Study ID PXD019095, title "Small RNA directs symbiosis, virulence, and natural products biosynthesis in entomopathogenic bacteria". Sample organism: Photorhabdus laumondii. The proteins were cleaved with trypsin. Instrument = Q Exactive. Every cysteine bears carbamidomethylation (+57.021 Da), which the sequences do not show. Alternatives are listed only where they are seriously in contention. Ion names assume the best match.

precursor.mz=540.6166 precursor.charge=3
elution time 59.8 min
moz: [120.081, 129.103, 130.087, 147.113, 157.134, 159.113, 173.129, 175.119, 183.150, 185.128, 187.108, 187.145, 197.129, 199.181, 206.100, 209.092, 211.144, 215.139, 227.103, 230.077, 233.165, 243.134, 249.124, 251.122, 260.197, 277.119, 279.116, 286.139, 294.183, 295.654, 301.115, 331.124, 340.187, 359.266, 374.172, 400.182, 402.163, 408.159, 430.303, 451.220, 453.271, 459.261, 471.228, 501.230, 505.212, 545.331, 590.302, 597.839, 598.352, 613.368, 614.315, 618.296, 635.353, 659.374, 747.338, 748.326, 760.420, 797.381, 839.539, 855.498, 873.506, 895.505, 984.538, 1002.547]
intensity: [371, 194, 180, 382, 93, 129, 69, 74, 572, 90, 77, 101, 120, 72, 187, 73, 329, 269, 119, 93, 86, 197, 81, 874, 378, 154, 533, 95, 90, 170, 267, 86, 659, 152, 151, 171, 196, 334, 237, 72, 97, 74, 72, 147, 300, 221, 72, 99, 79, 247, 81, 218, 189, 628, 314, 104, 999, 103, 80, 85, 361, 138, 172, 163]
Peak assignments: imm F = 120.081; y1-H2O+ = 129.103; y1-NH3+ = 130.087; y1+ = 147.113; int(PI-CO) = 183.150; int(LT-CO) = 187.145; int(LT-H2O) = 197.129; int(EP-H2O) = 209.092; int(PI) = 211.144; int(LT) = 215.139; int(EP) = 227.103; int(ND) = 230.077; int(IE) = 243.134; int(FE-CO) = 249.124; a2+ = 251.122; y2+ = 260.197; int(FE) = 277.119; b2+ = 279.116; int(DAV) = 286.139; int(NDA) = 301.115; int(TND) = 331.124; int(EPI) = 340.187; y3+ = 359.266; int(FEP) = 374.172; int(NDAV) = 400.182; int(TNDA) = 402.163; b3+ = 408.159; y4+ = 430.303; int(PIEL) = 453.271; b4+ = 505.212; y5+ = 545.331; a5+ = 590.302; y11-H2O++ = 597.839; b5+ = 618.296; y6+ = 659.374; b6+ = 747.338; y7+ = 760.420; y8-H2O+ = 855.498; y8+ = 873.506; y9-H2O+ = 984.538; y9+ = 1002.547
Plausible peptides: {"MFEPIELTNDAVIK": "near certain, 99%"}
Monoisotopic mass: 1618.8276 Da
Share of listed intensity explained: 81%
Cleavages seen: 12 of 13
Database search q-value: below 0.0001
Protein: Cell division protein FtsZ (ftsZ, A0A6L9JQG4)
Organism: Photorhabdus laumondii
Neutral mass: 1618.828 Da
Stretches of unproven order: M1-F2